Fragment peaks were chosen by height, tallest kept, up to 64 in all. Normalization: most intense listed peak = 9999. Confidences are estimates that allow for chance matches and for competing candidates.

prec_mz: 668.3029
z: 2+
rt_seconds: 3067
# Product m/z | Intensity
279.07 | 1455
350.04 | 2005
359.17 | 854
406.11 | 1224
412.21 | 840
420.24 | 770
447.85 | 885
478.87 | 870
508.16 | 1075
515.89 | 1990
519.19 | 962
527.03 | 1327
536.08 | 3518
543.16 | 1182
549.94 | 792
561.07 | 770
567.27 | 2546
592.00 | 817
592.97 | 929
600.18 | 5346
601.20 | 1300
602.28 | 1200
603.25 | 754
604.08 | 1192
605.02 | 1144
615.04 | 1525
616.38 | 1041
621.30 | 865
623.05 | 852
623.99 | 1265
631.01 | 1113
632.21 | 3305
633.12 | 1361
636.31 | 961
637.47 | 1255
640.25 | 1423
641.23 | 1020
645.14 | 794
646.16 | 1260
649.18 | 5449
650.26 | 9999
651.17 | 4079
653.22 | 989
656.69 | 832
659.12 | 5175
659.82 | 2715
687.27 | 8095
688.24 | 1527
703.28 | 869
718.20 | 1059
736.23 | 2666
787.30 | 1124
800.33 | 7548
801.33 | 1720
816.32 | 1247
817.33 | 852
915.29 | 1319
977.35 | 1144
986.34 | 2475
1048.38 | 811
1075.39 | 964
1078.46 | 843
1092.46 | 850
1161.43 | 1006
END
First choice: M[Dioxidation]DAWLSGPNANK - fairly confident, 85%
Error: -0.9 ppm
Source protein: D-galactose/methyl-galactoside binding periplasmic protein MglB (mglB, P0AEE5)
Organism: Escherichia coli
Observed mass: 1334.591 Da
Stretches of unproven order: M1-D2, P8-A10, N11-K12
Annotated peaks: 543.16 y5, 600.18 y6, 687.27 y7, 800.33 y8, 279.07 b2, 350.04 b3, 536.08 b4, 649.18 b5, 736.23 b6, 1075.39 b10, 718.20 b6-H2O, 508.16 a4, 1161.43 a11, 986.34 y9 or b9-H2O, 659.12 precursor-H2O 2+, 601.20 y6 M+1, 688.24 y7 M+1, 801.33 y8 M+1

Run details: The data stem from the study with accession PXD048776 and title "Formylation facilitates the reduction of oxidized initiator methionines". In terms of species, the sample is from Escherichia coli. Sample conditions: method: C18 nanoLC, Orbitrap Fusion Lumos, positive mode, DDA CID. Digestion of the proteins employed trypsin. Note that fragmentation was by CID. Fragment masses are of low resolution, good to about 0.5 m/z.